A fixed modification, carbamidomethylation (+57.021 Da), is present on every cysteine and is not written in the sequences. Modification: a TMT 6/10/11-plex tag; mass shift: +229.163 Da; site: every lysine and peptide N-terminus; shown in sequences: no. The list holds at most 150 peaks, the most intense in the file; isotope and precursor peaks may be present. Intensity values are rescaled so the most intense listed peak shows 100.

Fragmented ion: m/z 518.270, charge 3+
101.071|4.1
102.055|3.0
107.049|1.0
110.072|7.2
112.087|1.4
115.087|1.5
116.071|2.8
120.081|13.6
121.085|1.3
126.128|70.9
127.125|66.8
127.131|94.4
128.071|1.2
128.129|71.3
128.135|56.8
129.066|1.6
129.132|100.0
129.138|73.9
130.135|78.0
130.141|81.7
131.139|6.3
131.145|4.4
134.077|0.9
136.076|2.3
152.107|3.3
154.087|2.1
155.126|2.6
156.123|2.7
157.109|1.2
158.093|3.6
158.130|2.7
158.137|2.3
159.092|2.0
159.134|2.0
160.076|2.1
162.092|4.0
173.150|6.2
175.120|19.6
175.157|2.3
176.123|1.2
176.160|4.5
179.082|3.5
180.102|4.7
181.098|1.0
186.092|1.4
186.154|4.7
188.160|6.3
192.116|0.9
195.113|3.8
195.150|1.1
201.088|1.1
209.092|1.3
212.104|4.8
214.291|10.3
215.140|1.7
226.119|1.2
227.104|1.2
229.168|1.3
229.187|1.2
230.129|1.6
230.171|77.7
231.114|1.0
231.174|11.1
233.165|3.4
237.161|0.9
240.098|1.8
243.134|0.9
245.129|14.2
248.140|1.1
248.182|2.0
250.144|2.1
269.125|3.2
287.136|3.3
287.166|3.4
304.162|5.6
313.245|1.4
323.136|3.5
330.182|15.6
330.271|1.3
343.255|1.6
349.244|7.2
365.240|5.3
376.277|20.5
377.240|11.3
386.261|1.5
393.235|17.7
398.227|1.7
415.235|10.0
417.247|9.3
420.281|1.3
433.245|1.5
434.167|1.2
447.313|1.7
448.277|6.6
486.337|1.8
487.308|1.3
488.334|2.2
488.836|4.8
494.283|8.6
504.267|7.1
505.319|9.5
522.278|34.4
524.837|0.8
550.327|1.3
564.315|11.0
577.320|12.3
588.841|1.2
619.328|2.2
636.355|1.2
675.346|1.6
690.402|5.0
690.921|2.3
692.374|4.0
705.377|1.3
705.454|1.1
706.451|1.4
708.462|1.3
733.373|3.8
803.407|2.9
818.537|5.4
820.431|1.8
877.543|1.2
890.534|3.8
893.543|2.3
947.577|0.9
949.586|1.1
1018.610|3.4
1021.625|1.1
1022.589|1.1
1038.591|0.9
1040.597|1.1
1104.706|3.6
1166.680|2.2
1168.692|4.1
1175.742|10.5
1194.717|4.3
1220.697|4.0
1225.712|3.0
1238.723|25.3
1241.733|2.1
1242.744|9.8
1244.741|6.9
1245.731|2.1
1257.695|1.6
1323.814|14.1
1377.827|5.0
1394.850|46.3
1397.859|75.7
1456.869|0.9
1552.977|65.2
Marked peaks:
175.120,y1 +R
304.162,y2 +E
417.247,y3 +L
564.315,y4 +F
692.374,y5 +Q
820.431,y6 +Q
393.235,b1 +Y
522.278,b2 +E
619.328,b3 +P
733.373,b4 +N
157.109,y1-H2O
158.093,y1-NH3
287.136,y2-NH3
675.346,y5-NH3
803.407,y6-NH3
504.267,b2-H2O
365.240,a1
494.283,a2
705.377,a4
101.071,Imm-Q
102.055,Imm-E
112.087,Imm-R-NH3
120.081,Imm-F
136.076,Imm-Y
230.171,whole tag
126.128,tag reporter
127.125,tag reporter
127.131,tag reporter
128.129,tag reporter
128.135,tag reporter
129.132,tag reporter
129.138,tag reporter
130.135,tag reporter
130.141,tag reporter
131.139,tag reporter
131.145,tag reporter
121.085,Imm-F M+1
176.123,y1 M+1
231.174,whole tag M+1
Best hit: YEPNQQFLER - 99%
PTMs: only the fixed ones; Chemical formula: C67[13C]4H106N17[15N]O21; Monoisotopic mass: 1551.7884 Da; Intensity explained: 62%; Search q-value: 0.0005; Species: Homo sapiens; Stretches of unproven order: none

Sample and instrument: Species: Homo sapiens. Sample details: strain: iPSC line with NKX2-1 GFP and SFTPC tdTomato reporters; material: iPSC-derived alveolar epithelial type 2 cells; genotype: doxycycline-inducible KRAS G12D in AAVS1; extract: whole proteome; tmt mix: doxycycline vs vehicle. Peptides were generated by digestion with trypsin. Spectra were acquired on Q Exactive HF-X. The software merged each recognised isotope cluster into one peak at charge 1.